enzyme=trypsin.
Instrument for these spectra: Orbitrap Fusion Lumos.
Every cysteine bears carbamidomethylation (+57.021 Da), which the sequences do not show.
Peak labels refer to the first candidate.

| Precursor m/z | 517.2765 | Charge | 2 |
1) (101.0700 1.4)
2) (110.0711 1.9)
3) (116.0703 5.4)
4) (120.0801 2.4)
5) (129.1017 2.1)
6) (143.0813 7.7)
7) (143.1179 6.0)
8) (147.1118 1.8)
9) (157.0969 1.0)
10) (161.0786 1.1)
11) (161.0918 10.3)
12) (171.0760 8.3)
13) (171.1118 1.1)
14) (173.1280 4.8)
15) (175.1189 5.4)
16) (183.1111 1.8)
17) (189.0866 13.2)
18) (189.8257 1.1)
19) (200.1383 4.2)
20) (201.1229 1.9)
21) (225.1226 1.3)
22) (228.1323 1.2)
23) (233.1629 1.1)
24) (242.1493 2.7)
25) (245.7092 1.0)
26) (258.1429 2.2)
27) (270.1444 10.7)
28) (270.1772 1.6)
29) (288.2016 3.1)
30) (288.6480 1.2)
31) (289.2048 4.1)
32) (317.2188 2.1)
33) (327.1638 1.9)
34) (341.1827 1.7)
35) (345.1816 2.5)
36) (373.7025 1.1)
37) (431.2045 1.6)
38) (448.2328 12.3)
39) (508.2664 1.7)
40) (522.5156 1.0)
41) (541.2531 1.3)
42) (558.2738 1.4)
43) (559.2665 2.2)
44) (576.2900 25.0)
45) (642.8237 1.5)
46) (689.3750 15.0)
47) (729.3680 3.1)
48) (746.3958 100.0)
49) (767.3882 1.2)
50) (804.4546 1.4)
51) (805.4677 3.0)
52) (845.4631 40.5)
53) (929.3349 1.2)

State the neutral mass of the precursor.
1032.538 Da, from (m/z − 1.00728) × 2.

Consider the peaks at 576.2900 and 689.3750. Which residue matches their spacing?
The match is leucine or isoleucine (L/I): gap 113.0850, residue mass 113.0841.

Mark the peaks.
y1 +R (175.12); y2 +L (288.20); y3 +C (448.23); y4 +Q (576.29); y4^2 (288.65); y5 +L (689.38); y6 +G (746.40); y6^2 (373.70); y7 +V (845.46); b2 +ST (189.09); y3-NH3 (431.20); y4-NH3 (559.27); y6-NH3 (729.37); b2-H2O (171.08); b3-H2O (270.14); b4-H2O (327.16); a2 (161.09); parent-H2O^2 (508.27); int. VG-CO (129.10); int. GL-CO (143.12); int. VG (157.10); int. GL (171.11); int. TV-CO (173.13); int. TV-H2O (183.11); int. TV (201.12); int. LQ (242.15); int. TVG (258.14); imm. Q (101.07)

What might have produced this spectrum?
STVGLQCLR
Chance of being right: 0.99
Other possibilities: none

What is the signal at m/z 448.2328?
That peak, m/z 448.2328, is y3: the last 3 residues (CLR), charge 1+.

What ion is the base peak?
At m/z 746.3958: y6, corresponding to the last 6 residues (GLQCLR), charge 1+.

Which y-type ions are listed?
y1, y2, y3, y4, y5, y6 and y7.